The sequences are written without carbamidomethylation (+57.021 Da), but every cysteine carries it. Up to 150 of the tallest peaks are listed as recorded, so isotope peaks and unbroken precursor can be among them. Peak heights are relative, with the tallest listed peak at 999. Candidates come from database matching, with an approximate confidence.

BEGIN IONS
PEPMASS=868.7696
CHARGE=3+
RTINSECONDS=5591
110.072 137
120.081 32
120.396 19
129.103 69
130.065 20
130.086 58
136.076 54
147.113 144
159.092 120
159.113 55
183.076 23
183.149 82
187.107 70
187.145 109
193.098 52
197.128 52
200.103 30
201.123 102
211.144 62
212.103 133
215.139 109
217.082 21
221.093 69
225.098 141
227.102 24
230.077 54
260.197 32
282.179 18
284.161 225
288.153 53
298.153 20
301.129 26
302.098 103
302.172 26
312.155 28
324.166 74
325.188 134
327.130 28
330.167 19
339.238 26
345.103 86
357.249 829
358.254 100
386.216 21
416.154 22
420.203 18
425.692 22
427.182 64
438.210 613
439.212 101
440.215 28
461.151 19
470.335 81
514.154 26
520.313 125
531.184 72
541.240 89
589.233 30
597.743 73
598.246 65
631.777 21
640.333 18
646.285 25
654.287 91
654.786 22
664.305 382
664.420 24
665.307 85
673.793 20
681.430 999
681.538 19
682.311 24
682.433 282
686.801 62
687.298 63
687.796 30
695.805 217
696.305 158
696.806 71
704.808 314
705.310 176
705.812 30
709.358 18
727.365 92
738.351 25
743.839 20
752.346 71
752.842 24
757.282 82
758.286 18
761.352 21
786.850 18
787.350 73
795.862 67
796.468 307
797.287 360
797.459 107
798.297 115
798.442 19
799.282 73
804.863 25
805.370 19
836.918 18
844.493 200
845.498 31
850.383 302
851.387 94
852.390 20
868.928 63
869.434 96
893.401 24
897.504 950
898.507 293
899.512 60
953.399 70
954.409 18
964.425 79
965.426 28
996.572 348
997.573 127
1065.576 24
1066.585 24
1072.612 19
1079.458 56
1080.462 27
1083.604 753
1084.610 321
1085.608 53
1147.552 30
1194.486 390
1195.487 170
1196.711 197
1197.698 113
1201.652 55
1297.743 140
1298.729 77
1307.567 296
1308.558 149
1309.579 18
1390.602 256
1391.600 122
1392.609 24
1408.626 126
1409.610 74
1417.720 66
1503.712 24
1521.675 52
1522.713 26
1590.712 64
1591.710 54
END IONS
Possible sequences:
#1 HSVNPEWNDDLTLSVTDPNLPIK, near certain, 99%
PTMs: none
Molecular formula: C115H178N30O39
Monoisotopic mass: 2603.2867 Da
Backbone bonds with an ion: 18 of 22
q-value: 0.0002
Ions assigned: y1 = 147.113 | y2 = 260.197 | y3 = 357.249 | y4 = 470.335 | y6 = 681.430 | y8 = 897.504 | y9 = 996.572 | y10 = 1083.604 | y12 = 1297.743 | b2 = 225.098 | b3 = 324.166 | b4 = 438.210 | b6 = 664.305 | b7 = 850.383 | b7²⁺ = 425.692 | b8 = 964.425 | b9 = 1079.458 | b10 = 1194.486 | b10²⁺ = 597.743 | b11 = 1307.567 | b11²⁺ = 654.287 | b12 = 1408.626 | b12²⁺ = 704.808 | b13²⁺ = 761.352 | b14²⁺ = 804.863 | y1-H2O = 129.103 | y1-NH3 = 130.086 | y3-H2O = 339.238 | y10-NH3 = 1066.585 | b4-H2O = 420.203 | b10-NH3²⁺ = 589.233 | b12-H2O = 1390.602 | b12-H2O²⁺ = 695.805 | b13-H2O²⁺ = 752.346 | b14-H2O = 1590.712 | b14-H2O²⁺ = 795.862 | internal SV-CO = 159.113 | internal LP-CO = 183.149 | internal SV = 187.107 | internal LT-CO = 187.145 | internal LT-H2O = 197.128 | internal LS = 201.123 | internal LP = 211.144 | internal NP = 212.103 | internal LT = 215.139 | internal TD = 217.082 | internal PE = 227.102 | internal ND = 230.077 | internal TLS-H2O = 284.161 | internal SVT = 288.153 | internal WN = 301.129 | internal TLS = 302.172 | internal DLT-H2O = 312.155 | internal PNL = 325.188 | internal DPN = 327.130 | internal DLT = 330.167 | internal NDD = 345.103 | internal WND = 416.154 | internal VNPE = 440.215 | internal WNDD = 531.184 | internal PEWNDD = 757.282 | immonium H = 110.072 | immonium W = 159.092 | y3 13C = 358.254 | b4 13C = 439.212 | b10²⁺ 13C = 598.246 | b11²⁺ 13C = 654.786 | b6 13C = 665.307 | y6 13C = 682.433 | b12-H2O²⁺ 13C = 696.305 | b12-H2O²⁺ 13C2 = 696.806 | b12²⁺ 13C = 705.310 | b12²⁺ 13C2 = 705.812 | b13-H2O²⁺ 13C = 752.842 | internal PEWNDD 13C = 758.286 | b14²⁺ 13C = 805.370 | b7 13C = 851.387 | b7 13C2 = 852.390 | y8 13C = 898.507 | y8 13C2 = 899.512 | b8 13C = 965.426 | y9 13C = 997.573 | b9 13C = 1080.462 | y10 13C = 1084.610 | y10 13C2 = 1085.608 | b10 13C = 1195.487 | b12-H2O 13C = 1391.600 | b12-H2O 13C2 = 1392.609 | b14-H2O 13C = 1591.710

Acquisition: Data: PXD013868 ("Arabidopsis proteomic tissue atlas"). The sample originates from Arabidopsis thaliana. The sample: strain: Columbia-0; genotype: wild type. Peptides were generated by digestion with trypsin. Fragmentation by HCD; spectra measured on Q Exactive HF.